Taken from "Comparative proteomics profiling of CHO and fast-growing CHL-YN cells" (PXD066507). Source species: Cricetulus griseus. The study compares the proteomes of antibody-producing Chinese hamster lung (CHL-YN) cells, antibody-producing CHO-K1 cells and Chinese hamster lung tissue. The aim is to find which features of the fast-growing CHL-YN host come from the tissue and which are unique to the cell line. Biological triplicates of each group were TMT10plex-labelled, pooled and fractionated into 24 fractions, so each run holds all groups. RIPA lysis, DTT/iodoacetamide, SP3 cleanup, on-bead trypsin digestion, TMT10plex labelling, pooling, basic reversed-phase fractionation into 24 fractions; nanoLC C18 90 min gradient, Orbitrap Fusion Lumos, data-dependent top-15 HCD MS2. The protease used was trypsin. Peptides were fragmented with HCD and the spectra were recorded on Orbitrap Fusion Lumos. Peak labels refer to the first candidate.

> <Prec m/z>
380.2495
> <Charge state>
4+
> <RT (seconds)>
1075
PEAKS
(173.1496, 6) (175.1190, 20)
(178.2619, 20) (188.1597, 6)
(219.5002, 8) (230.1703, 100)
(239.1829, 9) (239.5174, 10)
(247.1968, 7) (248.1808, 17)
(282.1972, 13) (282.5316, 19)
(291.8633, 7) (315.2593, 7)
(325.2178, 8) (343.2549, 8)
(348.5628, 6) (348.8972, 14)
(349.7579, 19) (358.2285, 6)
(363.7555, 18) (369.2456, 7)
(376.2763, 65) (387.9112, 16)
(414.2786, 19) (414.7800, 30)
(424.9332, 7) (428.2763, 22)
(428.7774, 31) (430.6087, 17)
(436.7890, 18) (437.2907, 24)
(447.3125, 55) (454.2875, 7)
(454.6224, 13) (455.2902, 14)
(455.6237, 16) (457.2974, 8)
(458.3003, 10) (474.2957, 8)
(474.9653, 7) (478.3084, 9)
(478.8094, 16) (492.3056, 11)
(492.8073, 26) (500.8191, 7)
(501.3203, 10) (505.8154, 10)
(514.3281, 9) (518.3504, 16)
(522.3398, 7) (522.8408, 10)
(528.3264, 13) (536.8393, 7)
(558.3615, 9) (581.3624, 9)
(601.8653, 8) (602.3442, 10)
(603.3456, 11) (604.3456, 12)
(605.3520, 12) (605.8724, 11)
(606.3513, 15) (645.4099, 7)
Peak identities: 376.2763 [y1 +K[TMT6plex]], 447.3125 [y2 +A], 518.3504 [y3 +A], 436.7890 [b3^2 +[TMT6plex]-RK[TMT6plex]E], 500.8191 [b4^2 +Q], 501.3203 [y3-17], 363.7555 [b2-17^2], 428.2763 [b3-17^2], 492.3056 [b4-17^2], 230.1703 [tag ion]
Likeliest peptide: [TMT6plex]-RK[TMT6plex]EQAAK[TMT6plex] [fairly confident, 95%]
Modified residues: a TMT 6/10/11-plex tag on the N-terminus, a TMT 6/10/11-plex tag on K2 and a TMT 6/10/11-plex tag on K7
Monoisotopic mass: 1516.9658 Da
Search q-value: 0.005
Observed mass: 1516.969 Da
Residues whose order the peaks leave open: R1-E3